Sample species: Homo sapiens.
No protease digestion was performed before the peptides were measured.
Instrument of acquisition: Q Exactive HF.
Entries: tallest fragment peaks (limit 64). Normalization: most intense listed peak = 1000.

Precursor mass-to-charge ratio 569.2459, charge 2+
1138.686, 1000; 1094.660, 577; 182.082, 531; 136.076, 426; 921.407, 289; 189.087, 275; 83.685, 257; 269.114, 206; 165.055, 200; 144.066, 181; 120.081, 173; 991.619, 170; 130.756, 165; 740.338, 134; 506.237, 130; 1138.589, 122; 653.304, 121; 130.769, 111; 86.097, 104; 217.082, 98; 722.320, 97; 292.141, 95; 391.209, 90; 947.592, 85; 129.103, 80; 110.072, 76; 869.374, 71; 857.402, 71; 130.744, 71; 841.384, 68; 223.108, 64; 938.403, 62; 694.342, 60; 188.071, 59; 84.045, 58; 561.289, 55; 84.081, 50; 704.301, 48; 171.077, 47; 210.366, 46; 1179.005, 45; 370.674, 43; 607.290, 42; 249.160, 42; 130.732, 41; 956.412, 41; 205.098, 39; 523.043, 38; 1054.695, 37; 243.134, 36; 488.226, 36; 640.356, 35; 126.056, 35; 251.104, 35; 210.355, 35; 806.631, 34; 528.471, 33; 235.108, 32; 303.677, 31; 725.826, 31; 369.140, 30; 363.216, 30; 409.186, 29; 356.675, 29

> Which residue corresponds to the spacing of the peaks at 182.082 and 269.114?
The match is serine (S): gap 87.032, residue mass 87.032.

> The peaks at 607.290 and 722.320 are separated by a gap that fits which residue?
The difference is 115.030, which corresponds to aspartate (D), residue mass 115.027.

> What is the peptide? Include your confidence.
DTPGHVDFSY - high, 99%

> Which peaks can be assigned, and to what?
{"182.082": "y1", "269.114": "y2", "921.407": "y8", "217.082": "b2", "607.290": "b6", "722.320": "b7", "869.374": "b8", "956.412": "b9", "251.104": "y2-H2O", "704.301": "b7-H2O", "938.403": "b9-H2O", "189.087": "a2", "841.384": "a8", "292.141": "internal-PGH", "391.209": "internal-PGHV", "409.186": "internal-GHVD", "506.237": "internal-PGHVD", "653.304": "internal-PGHVDF", "110.072": "Imm-H", "120.081": "Imm-F", "136.076": "Imm-Y"}

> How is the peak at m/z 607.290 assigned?
Identity of m/z 607.290: b6 - the first 6 residues (DTPGHV), charge 1+.

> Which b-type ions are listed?
b2, b6, b7, b8 and b9.

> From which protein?
Translation factor GUF1, mitochondrial (GUF1, Q8N442), residues 140 to 149.

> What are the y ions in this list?
y1, y2 and y8.